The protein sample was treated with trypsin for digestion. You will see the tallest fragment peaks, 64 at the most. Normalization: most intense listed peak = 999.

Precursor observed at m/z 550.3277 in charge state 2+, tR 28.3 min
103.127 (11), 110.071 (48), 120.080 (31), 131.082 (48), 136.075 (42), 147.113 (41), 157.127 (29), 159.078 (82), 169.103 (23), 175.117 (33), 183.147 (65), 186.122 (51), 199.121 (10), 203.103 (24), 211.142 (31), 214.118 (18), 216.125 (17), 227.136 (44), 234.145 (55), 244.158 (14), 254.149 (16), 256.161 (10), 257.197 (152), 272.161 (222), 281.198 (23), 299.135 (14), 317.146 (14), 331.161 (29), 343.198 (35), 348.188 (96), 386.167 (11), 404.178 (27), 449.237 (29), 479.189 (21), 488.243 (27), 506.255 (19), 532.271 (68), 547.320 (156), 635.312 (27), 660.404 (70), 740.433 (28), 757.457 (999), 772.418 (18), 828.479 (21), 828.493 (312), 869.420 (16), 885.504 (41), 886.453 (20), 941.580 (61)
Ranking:
  SAIAPITGTIR (confidence 50%)
  SAIAPITGTLR (confidence 50%)
Leucine and isoleucine cannot be told apart here.
Measured neutral mass: 1098.641 Da
Labelled peaks under the best match:
| m/z | ion |
|---|---|
| 131.082 | a2 |
| 159.078 | b2 |
| 175.117 | y1 |
| 254.149 | b3-H2O |
| 272.161 | b3 |
| 343.198 | b4 |
| 547.320 | y5 |
| 660.404 | y6 |
| 740.433 | y7-NH3 |
| 757.457 | y7 |
| 828.493 | y8 |
| 941.580 | y9 |